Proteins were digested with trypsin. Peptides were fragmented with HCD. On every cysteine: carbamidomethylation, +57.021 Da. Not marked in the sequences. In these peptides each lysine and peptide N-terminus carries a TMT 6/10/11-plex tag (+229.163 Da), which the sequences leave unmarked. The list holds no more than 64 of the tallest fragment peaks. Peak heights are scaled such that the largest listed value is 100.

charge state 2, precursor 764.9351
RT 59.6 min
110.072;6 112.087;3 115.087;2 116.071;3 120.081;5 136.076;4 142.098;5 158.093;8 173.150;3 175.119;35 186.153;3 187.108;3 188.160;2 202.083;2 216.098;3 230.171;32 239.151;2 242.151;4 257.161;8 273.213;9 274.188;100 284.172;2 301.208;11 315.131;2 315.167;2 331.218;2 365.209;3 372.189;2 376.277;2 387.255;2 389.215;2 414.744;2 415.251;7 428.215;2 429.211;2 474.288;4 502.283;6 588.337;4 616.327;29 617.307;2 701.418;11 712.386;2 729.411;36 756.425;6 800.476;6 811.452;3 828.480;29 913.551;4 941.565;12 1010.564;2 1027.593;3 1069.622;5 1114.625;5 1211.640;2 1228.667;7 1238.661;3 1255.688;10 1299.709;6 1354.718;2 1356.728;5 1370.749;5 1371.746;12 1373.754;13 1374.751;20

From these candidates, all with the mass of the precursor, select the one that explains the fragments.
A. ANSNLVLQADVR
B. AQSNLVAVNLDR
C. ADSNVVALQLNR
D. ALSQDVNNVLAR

ANSNLVLQADVR, listed as A. Matching the b and y ions to the spectrum gives 16 for A, 3 for B, 4 for C and 3 for D.

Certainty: firm, 99%
Annotation:
m/z 175.119: y1 +R
m/z 274.188: y2 +V
m/z 389.215: y3 +D
m/z 913.551: y8
m/z 1027.593: y9 +N
m/z 1114.625: y10 +S
m/z 1228.667: y11 +N
m/z 301.208: b1 +A
m/z 415.251: b2 +N
m/z 502.283: b3 +S
m/z 616.327: b4 +N
m/z 729.411: b5 +L
m/z 828.480: b6 +V
m/z 941.565: b7 +L
m/z 1069.622: b8 +Q
m/z 1255.688: b10 +AD
m/z 158.093: y1-NH3
m/z 257.161: y2-NH3
m/z 372.189: y3-NH3
m/z 1010.564: y9-NH3
m/z 1211.640: y11-NH3
m/z 712.386: b5-NH3
m/z 811.452: b6-NH3
m/z 1238.661: b10-NH3
m/z 273.213: a1
m/z 387.255: a2
m/z 474.288: a3
m/z 701.418: a5
m/z 756.425: p-NH3++
m/z 202.083: int NS
m/z 242.151: int LQ
m/z 315.131: int QAD
m/z 315.167: int SNL
m/z 428.215: int LQAD
m/z 429.211: int NSNL
m/z 112.087: immonium R-NH3
m/z 230.171: intact tag